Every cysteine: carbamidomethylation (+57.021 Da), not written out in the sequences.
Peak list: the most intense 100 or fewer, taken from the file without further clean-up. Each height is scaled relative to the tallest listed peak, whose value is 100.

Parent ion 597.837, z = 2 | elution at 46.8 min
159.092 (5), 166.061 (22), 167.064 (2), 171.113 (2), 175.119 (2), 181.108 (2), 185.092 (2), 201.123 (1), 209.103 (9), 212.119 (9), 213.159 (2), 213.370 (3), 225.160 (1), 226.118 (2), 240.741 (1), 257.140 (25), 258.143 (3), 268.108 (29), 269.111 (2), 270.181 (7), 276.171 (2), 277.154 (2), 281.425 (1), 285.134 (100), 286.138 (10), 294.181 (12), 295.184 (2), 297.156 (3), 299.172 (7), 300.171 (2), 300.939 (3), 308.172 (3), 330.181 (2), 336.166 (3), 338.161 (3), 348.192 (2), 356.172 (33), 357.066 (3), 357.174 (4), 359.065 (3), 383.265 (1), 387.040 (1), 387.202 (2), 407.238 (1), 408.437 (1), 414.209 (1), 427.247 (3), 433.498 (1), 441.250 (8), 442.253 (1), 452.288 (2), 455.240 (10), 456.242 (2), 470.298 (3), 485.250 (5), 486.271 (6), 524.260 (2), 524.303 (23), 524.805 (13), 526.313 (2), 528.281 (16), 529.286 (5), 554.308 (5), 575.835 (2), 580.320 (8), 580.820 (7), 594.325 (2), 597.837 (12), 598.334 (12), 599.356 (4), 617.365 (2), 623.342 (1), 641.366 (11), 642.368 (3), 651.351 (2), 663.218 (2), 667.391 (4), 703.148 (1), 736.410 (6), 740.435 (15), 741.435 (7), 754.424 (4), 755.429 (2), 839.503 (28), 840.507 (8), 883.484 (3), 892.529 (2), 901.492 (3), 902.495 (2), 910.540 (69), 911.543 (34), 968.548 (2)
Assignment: FHAVVISFFK
ID confidence: confident
Explained intensity: 77% | Backbone bonds with an ion: 8 of 9 | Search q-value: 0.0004 | Order taken from the database: F9-K10
Labelled peaks:
- internal-AV, 171.113
- internal-HA-CO, 181.108
- internal-IS, 201.123
- internal-HA, 209.103
- internal-VI, 213.159
- a2, 257.140
- a2 13C, 258.143
- internal-AVV, 270.181
- y2-H2O, 276.171
- y2-NH3, 277.154
- b2, 285.134
- b2 13C, 286.138
- y2, 294.181
- y2 13C, 295.184
- internal-HAV, 308.172
- internal-ISF-H2O, 330.181
- b3-H2O, 338.161
- internal-ISF, 348.192
- b3, 356.172
- b3 13C, 357.174
- internal-AVVI, 383.265
- internal-HAVV, 407.238
- a4, 427.247
- y3, 441.250
- y3 13C, 442.253
- b4, 455.240
- b4 13C, 456.242
- y9²⁺, 524.303
- y9²⁺ 13C, 524.805
- a5, 526.313
- y4, 528.281
- y4 13C, 529.286
- b5, 554.308
- p²⁺, 597.837
- p²⁺ 13C, 598.334
- y5, 641.366
- y5 13C, 642.368
- b6, 667.391
- b7-H2O, 736.410
- y6, 740.435
- y6 13C, 741.435
- b7, 754.424
- b7 13C, 755.429
- y7, 839.503
- y7 13C, 840.507
- b8-H2O, 883.484
- y8-H2O, 892.529
- b8, 901.492
- b8 13C, 902.495
- y8, 910.540
- y8 13C, 911.543

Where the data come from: Experimental condition: organism: Botrytis cinerea; strain: B05.10; material: mycelium; genotype: wild type; medium: YEPD; extract: anti-lactyllysine enriched tryptic peptides. The protease here was trypsin. Tandem mass spectra were obtained on Q Exactive HF by means of HCD fragmentation.